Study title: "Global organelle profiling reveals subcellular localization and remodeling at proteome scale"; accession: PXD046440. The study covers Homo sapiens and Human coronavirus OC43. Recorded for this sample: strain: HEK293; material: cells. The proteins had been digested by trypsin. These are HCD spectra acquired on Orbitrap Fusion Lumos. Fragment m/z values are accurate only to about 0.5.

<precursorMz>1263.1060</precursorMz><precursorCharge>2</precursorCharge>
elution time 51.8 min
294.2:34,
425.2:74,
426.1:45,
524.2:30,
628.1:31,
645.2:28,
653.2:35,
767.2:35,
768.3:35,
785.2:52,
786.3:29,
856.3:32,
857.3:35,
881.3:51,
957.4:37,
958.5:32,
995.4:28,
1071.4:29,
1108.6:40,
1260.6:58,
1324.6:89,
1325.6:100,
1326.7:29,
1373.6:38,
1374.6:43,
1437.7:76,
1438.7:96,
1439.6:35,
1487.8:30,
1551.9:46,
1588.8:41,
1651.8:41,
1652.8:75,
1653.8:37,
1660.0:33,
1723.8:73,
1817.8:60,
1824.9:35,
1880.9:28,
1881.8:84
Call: VANC(cam)SLGTATIISENLNNEVMM(ox)K, probability 0.90; else VANC(cam)SLGTATIISENLNNEVM(ox)MK, probability 0.10
Modifications: carbamidomethylation on C4 and oxidation on M22 | Chemical formula: C103H177N29O38S3 | Monoisotopic mass: 2524.1971 Da | Backbone bonds with an ion: 11 of 22 | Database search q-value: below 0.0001 | Source protein: Rab11 family-interacting protein 1 (RAB11FIP1, Q6WKZ4) | Species: Homo sapiens | Measured neutral mass: 2524.197 Da | Residues whose order the peaks leave open: V1-L6, G7-A9, T10-I11, S13-E14, N15-L16, M22-K23
Assigned peaks (top candidate):
1324.6,y11
1437.7,y12
425.2,y3
881.3,y7
1651.8,y14
1108.6,y9
957.4,b10-H2O
857.3,b9-NH3
653.2,y5
767.2,y6
294.2,y2
524.2,y4
1071.4,b11-NH3
1880.9,y17
645.2,b6